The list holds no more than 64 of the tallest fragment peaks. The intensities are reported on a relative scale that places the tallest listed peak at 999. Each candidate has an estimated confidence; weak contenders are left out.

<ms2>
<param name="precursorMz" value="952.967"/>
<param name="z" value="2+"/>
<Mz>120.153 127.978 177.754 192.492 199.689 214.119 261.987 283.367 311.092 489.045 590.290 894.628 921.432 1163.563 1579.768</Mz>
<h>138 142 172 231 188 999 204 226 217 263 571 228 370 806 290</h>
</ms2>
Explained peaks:
921.43: y8
1163.56: y10 +LE
214.12: b2 +VN
Best match: VNINDSVLESMIANEEK
How sure: toss-up
Precursor neutral mass: 1903.919 Da

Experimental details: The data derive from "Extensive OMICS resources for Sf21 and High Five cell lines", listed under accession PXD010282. The study's record names Spodoptera frugiperda and Trichoplusia ni. Recorded for this sample: strain: High Five; material: cells; extract: tryptic peptides, high pH reversed-phase prefractionated; method: MaxQuant Andromeda peak list, HCD FTMS. Enzyme: trypsin. Peaks come from MaxQuant's processed lists, in which most multiply charged fragments are given as 1+.